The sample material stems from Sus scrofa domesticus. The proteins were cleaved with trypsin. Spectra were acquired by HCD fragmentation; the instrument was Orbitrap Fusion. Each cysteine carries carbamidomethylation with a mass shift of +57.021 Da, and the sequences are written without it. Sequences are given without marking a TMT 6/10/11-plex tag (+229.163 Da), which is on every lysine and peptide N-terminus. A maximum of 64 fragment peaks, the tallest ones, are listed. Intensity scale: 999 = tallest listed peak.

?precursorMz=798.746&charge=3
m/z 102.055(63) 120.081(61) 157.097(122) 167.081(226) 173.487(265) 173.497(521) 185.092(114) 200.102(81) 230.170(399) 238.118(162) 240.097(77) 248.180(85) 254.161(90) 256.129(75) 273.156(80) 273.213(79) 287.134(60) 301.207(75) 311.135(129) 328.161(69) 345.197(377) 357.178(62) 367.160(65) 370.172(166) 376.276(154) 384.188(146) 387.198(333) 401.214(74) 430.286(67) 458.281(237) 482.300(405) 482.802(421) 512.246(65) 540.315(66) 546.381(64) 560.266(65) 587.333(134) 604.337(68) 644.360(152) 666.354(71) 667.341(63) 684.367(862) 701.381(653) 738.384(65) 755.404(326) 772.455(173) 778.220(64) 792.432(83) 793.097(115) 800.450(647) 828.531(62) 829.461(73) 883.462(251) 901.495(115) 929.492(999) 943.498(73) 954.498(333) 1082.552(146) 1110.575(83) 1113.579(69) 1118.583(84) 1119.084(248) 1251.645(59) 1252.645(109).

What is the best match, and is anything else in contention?
DIWGVEPSAQQAQAPSLPRD (confidence 0.99)

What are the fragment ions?
mz,ion
102.06,Imm-E
157.10,int. GV
167.08,int. PS-18
185.09,int. PS
200.10,int. AQ
230.17,cleaved tag
238.12,int. PSA-18
254.16,int. PR
256.13,int. PSA
287.13,int. SAQ
328.16,int. AQQ
345.20,b1
370.17,y3-17
384.19,int. PSAQ
387.20,y3
430.29,a2
458.28,b2
512.25,int. PSAQQ
644.36,b3
666.35,y6-18
667.34,y6-17
684.37,y6
701.38,b4
738.38,y7-17
755.40,y7
772.46,a5
800.45,b5
883.46,y8
901.50,a6
929.49,b6
954.50,y9
1082.55,y10
1113.58,b8
Probably co-isolated: AGTQIENIEEDFRNGLK/3 at m/z 798.10, with y1 376.28, y3 546.38, b4 587.33, b6 829.46, b7 943.50